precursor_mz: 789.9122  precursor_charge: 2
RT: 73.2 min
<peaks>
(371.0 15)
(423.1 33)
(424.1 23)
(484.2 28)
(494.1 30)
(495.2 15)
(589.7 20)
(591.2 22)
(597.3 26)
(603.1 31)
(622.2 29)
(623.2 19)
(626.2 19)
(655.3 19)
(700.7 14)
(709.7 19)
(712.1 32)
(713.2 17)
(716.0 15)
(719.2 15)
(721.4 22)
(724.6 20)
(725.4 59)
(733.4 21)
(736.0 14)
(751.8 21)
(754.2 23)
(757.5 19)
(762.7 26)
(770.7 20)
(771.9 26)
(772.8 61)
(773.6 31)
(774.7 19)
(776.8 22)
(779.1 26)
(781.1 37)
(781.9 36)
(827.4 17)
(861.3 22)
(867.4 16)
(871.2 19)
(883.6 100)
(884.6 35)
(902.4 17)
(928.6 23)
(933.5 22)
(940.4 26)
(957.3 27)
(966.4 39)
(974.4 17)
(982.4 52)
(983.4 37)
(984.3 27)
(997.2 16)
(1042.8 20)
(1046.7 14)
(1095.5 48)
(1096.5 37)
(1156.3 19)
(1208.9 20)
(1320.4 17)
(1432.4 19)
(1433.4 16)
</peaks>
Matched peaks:
- b4, 371.0
- y3, 423.1
- b5, 484.2
- y4, 494.1
- b6, 597.3
- y6, 622.2
- y13^2+ or b7, 712.1
- p-18^2+, 781.1
- y8, 867.4
- b9-17, 940.4
- b9, 957.3
- y9, 982.4
- y9 M+1, 983.4
- y10, 1095.5
- y10 M+1, 1096.5
- b12, 1156.3
Proposed peptide: GVDVILDNMGAAYLK (near certain)
Formula: C70H115N17O22S
Calculated monoisotopic mass: 1577.8123 Da
Cleavages seen: 7 of 14
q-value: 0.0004
Precursor neutral mass: 1577.810 Da

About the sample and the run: Protease for the digest: trypsin. Tandem mass spectra were obtained by CID. Low-resolution MS/MS; allow 0.5 m/z on fragment masses.